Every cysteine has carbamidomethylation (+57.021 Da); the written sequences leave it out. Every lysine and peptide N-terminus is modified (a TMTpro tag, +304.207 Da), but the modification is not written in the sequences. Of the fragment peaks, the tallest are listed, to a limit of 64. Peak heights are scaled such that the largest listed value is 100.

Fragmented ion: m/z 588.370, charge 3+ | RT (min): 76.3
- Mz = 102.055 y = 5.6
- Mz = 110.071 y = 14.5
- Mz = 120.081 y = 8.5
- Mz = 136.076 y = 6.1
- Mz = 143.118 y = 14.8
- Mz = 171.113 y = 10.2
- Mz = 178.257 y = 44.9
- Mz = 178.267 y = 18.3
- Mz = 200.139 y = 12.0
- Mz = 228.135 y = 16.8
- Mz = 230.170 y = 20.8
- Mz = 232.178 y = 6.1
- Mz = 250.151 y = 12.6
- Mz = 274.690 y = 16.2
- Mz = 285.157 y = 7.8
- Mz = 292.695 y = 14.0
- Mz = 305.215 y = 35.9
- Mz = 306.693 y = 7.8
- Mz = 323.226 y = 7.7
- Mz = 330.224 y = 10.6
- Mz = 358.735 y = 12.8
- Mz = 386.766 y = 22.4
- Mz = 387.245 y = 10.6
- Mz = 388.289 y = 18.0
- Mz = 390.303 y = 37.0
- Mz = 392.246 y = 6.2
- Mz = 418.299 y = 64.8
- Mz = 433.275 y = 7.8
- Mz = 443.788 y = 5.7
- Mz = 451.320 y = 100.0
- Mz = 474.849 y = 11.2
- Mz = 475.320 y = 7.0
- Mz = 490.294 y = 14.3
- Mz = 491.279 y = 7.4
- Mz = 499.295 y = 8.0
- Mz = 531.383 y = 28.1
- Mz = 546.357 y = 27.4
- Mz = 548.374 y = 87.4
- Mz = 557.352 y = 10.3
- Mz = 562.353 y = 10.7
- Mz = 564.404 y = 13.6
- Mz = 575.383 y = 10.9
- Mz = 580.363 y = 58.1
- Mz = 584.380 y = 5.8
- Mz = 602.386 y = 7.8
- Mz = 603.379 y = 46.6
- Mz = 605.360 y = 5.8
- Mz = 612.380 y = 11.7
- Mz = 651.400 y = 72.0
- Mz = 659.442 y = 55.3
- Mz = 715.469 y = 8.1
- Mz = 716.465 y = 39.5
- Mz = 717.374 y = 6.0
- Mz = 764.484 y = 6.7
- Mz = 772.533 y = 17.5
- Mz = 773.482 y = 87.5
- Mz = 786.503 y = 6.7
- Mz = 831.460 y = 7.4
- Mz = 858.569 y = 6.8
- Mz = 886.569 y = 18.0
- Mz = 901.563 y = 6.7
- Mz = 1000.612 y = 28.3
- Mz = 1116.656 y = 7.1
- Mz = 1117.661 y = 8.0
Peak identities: immonium E 102.055, int(GAV) 228.135, y2++ 274.690, cleaved tag 305.215, a1 390.303, b1 418.299, y1 451.320, b2 546.357, y2 548.374, b3 659.442, b4 772.533, b5 901.563, b8 1116.656, b8 iso1 1117.661
Assignment: LQLLESGAVPK (0.99)
Chemical formula: C68[13C]14H141N15[15N]4O22 | Protein's organism: Mus musculus
Likely co-fragmented peptide: QGLLGINIAEK (3+), giving b2 490.294, y2 580.363, b3 603.379, y3 651.400, b4 716.465, y4 764.484, b5 773.482, b6 886.569, b7 1000.612

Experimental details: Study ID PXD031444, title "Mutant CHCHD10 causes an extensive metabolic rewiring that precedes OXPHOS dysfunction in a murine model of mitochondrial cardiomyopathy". Organism of origin: Mus musculus. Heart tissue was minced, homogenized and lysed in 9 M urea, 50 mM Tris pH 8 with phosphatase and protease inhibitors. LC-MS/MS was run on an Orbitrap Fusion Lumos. Sample details: material: heart. Proteins were subjected to digestion with trypsin. These are HCD spectra acquired on Orbitrap Fusion Lumos.